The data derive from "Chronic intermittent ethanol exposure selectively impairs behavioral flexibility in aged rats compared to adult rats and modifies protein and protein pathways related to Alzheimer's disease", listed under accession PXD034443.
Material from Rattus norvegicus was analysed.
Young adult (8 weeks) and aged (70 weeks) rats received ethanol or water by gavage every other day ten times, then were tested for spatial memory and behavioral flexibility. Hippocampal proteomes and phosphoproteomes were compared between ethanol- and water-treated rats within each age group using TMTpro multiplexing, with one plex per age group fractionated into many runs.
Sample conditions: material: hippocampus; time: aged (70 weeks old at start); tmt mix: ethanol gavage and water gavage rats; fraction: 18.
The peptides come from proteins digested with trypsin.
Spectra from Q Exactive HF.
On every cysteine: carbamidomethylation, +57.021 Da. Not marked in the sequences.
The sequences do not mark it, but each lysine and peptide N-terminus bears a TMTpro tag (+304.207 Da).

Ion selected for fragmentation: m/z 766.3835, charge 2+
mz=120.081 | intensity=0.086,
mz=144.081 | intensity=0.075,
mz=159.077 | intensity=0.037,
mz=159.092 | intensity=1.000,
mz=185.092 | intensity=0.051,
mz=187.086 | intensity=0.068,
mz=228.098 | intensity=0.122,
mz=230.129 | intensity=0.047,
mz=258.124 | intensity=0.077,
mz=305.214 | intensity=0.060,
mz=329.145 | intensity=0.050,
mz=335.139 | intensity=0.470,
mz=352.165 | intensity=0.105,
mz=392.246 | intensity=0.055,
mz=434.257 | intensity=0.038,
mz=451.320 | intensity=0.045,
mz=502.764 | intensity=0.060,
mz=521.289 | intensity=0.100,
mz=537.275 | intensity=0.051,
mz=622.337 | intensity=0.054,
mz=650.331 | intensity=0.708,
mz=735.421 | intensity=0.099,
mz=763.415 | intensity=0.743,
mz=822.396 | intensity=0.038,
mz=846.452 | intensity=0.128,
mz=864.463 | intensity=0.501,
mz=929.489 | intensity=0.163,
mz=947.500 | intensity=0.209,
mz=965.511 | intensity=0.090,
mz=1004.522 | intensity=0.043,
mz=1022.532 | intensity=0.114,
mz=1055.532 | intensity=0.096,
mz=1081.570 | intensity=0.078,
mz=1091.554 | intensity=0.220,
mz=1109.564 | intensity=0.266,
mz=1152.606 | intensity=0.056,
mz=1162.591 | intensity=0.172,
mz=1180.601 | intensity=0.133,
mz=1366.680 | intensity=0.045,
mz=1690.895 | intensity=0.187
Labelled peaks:
  352.165 y2 +WF
  392.246 b1 +S
  521.289 b2 +E
  650.331 b3 +E
  763.415 b4 +I
  864.463 b5 +T
  965.511 b6 +T
  1022.532 b7 +G
  1109.564 b8 +S
  1180.601 b9 +A
  1366.680 b10 +W
  846.452 b5-H2O
  947.500 b6-H2O
  1004.522 b7-H2O
  1091.554 b8-H2O
  1162.591 b9-H2O
  622.337 a3
  735.421 a4
  1081.570 a8
  1152.606 a9
  159.077 int. TG
  230.129 int. AW-CO
  258.124 int. AW
  120.081 immonium F
  159.092 immonium W
  305.214 whole tag
Best match: SEEITTGSAWF, probability 99%
Calculated mass: 1530.7527 Da | Precursor mass error: -0.2 ppm | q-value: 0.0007 | From protein: Astrocytic phosphoprotein PEA-15 (Pea15, Q5U318) | Protein positions: 36-46 | Species: Rattus norvegicus